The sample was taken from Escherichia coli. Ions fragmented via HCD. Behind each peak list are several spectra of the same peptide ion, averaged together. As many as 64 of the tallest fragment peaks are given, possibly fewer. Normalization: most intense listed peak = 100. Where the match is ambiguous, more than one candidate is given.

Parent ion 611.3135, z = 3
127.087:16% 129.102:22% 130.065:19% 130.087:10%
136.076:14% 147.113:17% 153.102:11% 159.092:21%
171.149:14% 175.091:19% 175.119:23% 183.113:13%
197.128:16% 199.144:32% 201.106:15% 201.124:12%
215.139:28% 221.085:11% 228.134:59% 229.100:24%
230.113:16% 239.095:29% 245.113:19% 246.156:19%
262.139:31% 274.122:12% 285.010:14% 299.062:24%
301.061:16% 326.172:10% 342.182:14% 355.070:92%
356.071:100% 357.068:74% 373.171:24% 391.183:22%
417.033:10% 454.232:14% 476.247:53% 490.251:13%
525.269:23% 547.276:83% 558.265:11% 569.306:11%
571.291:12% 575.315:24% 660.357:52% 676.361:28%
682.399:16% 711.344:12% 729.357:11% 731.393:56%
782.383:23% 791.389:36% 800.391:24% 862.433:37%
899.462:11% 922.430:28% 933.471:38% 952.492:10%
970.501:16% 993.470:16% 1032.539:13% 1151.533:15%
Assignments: y1-H2O at 129.102, y1-NH3 at 130.087, y1 at 147.113, imm W at 159.092, a2 at 215.139, y2-NH3 at 245.113, y2 at 262.139, int. AMA at 274.122, b3-H2O at 326.172, y3-H2O at 373.171, y3 at 391.183, b4-H2O at 454.232, y4 at 490.251, b5-H2O at 525.269, y5 at 547.276, y6 at 660.357, b6-H2O at 711.344, b6 at 729.357, y7 at 731.393, b7-H2O at 782.383, b7 at 800.391, y8 at 862.433, b8 at 899.462, y9 at 933.471, b9-H2O at 952.492, b9 at 970.501, y10 at 1032.539
Match: ELTQAWAVAMALGVEDK
Chance of being right: 0.99
PTMs: none | Molecular formula: C81H130N20O26S | Monoisotopic mass: 1830.9186 Da | Share of listed intensity explained: 40% | Backbone bonds with an ion: 11 of 16 | Stretches of unproven order: E1-W6